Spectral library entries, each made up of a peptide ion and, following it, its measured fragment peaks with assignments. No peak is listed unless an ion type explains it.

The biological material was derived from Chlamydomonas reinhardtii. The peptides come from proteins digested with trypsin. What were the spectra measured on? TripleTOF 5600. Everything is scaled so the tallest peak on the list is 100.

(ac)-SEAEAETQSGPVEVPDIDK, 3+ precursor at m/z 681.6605
- 241.080: 50% "b2-H2O"
- 259.090: 60% "b2"
- 262.137: 27% "y2"
- 312.121: 16% "b3-H2O"
- 326.169: 22% "internal PVE"
- 330.125: 71% "b3"
- 375.224: 16% "y3"
- 441.165: 16% "b4-H2O"
- 441.198: 16% "internal EVPD"
- 459.174: 33% "b4"
- 506.273: 16% "y9(2+)"
- 530.218: 16% "b5"
- 587.309: 100% "y5"
- 686.378: 39% "y6"
- 815.409: 39% "y7"
- 1011.541: 33% "y9"
- 1068.559: 33% "y10"
- 1155.585: 22% "y11"
Probability: 99%

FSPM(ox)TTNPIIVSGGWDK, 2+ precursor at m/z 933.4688
- 120.078: 11% "F immonium"
- 317.148: 11% "internal TTN"
- 448.212: 11% "y3"
- 505.240: 22% "y4"
- 562.260: 11% "y5"
- 649.300: 22% "y6"
- 748.359: 22% "y7"
- 816.421: 22% "y15(2+)"
- 1071.585: 100% "y10"
- 1185.632: 22% "y11"
Probability: 99%

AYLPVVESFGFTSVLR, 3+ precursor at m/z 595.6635
- 120.080: 62% "F immonium"
- 136.076: 23% "Y immonium"
- 175.118: 15% "y1"
- 207.114: 69% "a2"
- 208.120: 8% "a2 isotope"
- 235.109: 54% "b2"
- 271.180: 8% "y2-NH3"
- 288.204: 8% "y2"
- 348.194: 15% "b3"
- 425.245: 23% "internal PVVE"
- 474.303: 47% "y4"
- 575.351: 54% "y5"
- 719.396: 31% "y13(2+)"
- 722.425: 31% "y6"
- 779.447: 100% "y7"
- 926.520: 15% "y8"
- 1013.553: 31% "y9"
- 1241.659: 15% "y11"
Probability: 99%